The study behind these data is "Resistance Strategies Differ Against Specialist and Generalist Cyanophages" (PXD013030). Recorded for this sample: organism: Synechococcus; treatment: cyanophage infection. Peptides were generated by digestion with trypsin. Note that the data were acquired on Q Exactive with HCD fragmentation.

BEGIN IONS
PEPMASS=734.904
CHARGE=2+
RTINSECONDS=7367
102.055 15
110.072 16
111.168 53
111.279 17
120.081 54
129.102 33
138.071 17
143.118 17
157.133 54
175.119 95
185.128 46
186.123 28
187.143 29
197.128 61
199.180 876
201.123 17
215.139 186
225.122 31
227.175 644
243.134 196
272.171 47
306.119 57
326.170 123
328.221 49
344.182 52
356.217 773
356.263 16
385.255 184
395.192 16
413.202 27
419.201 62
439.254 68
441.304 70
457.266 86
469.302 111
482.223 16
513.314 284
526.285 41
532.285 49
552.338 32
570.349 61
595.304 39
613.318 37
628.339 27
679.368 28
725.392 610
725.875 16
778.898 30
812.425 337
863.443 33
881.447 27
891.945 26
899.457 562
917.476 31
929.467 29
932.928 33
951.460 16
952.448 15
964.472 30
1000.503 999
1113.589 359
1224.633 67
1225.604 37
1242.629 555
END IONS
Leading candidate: IIEITSSPDQPLR, 99%
Modifications: none
Molecular formula: C64H109N17O22
Matched intensity: 86%
Cleavages seen: 10 of 12
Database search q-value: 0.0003
Peak labels: 102.055 [imm E], 175.119 [y1], 187.143 [int. IT-CO], 197.128 [int. IT-H2O], 199.180 [a2], 215.139 [int. IT], 225.122 [int. IE-H2O], 227.175 [b2], 243.134 [int. IE], 326.170 [int. EIT-H2O], 328.221 [a3], 344.182 [int. EIT], 356.217 [b3], 385.255 [y3], 441.304 [a4], 457.266 [int. IEIT], 469.302 [b4], 513.314 [y4], 552.338 [b5-H2O], 570.349 [b5], 628.339 [y5], 725.392 [y6], 812.425 [y7], 881.447 [y8-H2O], 899.457 [y8], 1000.503 [y9], 1113.589 [y10], 1225.604 [y11-NH3], 1242.629 [y11]